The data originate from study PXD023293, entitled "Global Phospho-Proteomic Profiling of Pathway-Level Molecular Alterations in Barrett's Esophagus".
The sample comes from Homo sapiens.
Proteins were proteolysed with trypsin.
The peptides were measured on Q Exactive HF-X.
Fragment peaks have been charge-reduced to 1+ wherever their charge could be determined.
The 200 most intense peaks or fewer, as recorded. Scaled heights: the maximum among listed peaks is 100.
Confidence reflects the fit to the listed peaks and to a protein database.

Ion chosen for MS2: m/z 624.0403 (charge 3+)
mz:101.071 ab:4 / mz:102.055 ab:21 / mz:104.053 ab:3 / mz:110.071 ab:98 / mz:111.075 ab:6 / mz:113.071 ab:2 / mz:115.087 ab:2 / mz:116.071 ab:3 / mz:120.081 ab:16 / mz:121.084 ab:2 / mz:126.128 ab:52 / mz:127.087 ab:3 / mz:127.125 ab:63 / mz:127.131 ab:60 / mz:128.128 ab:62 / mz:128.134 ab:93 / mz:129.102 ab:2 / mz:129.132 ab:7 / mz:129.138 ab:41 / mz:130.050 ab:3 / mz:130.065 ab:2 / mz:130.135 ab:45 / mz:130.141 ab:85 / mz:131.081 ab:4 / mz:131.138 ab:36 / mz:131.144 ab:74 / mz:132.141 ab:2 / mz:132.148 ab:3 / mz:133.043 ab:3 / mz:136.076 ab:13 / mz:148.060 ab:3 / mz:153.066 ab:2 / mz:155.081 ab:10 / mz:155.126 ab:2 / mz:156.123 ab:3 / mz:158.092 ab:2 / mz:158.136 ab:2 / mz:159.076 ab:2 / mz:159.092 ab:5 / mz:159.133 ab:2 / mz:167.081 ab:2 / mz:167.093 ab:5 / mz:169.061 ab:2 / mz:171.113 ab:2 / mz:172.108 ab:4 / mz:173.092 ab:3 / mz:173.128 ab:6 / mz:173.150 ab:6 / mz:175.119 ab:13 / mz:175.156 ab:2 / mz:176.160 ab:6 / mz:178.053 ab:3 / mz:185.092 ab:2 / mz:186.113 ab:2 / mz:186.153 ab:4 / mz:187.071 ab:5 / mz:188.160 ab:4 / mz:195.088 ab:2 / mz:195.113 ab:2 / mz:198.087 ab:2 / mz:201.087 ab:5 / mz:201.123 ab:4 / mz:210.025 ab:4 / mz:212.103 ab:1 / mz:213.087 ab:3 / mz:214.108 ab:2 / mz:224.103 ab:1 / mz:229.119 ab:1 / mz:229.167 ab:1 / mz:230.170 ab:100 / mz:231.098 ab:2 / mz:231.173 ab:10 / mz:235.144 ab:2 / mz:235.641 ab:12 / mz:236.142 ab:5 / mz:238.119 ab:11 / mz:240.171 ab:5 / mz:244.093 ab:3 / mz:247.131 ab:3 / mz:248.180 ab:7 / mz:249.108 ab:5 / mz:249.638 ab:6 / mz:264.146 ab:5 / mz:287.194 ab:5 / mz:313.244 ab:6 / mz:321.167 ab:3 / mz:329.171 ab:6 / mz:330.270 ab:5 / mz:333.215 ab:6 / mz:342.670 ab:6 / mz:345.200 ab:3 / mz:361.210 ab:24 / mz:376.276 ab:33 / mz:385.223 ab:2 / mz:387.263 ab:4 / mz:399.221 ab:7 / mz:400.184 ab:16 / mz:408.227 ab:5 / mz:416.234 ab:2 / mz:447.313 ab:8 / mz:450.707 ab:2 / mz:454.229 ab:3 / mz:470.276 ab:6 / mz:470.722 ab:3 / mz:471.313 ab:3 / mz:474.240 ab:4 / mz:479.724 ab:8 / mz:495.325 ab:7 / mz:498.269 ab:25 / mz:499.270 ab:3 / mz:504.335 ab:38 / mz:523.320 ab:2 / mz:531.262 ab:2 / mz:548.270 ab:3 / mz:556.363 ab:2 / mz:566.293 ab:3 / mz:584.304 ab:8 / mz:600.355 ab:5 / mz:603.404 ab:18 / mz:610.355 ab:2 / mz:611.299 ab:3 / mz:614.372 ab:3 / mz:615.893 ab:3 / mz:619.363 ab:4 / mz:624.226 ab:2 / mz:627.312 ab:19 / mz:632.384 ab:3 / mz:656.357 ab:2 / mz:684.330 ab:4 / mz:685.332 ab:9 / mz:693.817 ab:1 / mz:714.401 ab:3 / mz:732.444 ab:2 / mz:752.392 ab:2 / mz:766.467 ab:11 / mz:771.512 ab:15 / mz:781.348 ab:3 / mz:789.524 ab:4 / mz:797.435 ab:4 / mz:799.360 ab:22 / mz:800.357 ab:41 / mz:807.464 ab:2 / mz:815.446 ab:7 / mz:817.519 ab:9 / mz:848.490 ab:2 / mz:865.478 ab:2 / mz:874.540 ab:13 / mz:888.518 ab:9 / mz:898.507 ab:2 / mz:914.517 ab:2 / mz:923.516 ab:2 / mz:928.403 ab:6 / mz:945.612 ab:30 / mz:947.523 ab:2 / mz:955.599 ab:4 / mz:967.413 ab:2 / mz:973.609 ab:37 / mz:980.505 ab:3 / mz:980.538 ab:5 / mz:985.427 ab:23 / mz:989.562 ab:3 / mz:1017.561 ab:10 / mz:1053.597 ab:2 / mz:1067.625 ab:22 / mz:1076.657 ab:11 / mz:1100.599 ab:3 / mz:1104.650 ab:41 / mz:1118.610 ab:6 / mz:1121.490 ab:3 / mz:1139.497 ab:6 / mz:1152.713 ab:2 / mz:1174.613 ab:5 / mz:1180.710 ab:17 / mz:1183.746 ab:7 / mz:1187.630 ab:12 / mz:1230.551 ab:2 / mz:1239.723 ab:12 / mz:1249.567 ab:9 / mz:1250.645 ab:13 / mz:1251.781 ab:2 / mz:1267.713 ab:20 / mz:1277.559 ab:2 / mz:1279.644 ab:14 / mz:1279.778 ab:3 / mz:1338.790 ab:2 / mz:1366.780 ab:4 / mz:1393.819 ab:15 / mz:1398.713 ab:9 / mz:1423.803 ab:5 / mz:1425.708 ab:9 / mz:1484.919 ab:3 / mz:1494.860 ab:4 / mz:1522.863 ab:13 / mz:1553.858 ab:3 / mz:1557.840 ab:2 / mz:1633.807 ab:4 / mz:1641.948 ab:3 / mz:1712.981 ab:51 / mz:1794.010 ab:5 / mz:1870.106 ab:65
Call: (+229.16)-TK(+229.16)EGVMYVGAK(+229.16), probability 0.99
Formula: C76[13C]12H147N16[15N]3O22S; Explained intensity: 53%; Protein: Gamma-synuclein (SNCG, O76070); Position in protein: 33-43; Taxon: Homo sapiens; Residues whose order the peaks leave open: T1-E3
Matched peaks:
- 102.055: Imm-E
- 104.053: Imm-M
- 126.128: reporter ion
- 127.125: reporter ion
- 127.131: reporter ion
- 128.128: reporter ion
- 128.134: reporter ion
- 129.132: reporter ion
- 129.138: reporter ion
- 130.135: reporter ion
- 130.141: reporter ion
- 131.138: reporter ion
- 131.144: reporter ion
- 132.141: reporter ion 13C
- 132.148: reporter ion 13C
- 136.076: Imm-Y
- 230.170: whole tag
- 231.173: whole tag 13C
- 376.276: y1
- 447.313: y2
- 504.335: y3
- 603.404: y4
- 766.467: y5
- 789.524: a3
- 817.519: b3
- 874.540: b4
- 945.612: a5
- 955.599: b5-H2O
- 973.609: b5
- 1053.597: y8
- 1076.657: a6
- 1104.650: b6
- 1239.723: a7
- 1267.713: b7
- 1338.790: a8
- 1366.780: b8
- 1423.803: b9
- 1522.863: y10-NH3
- 1870.106: precursor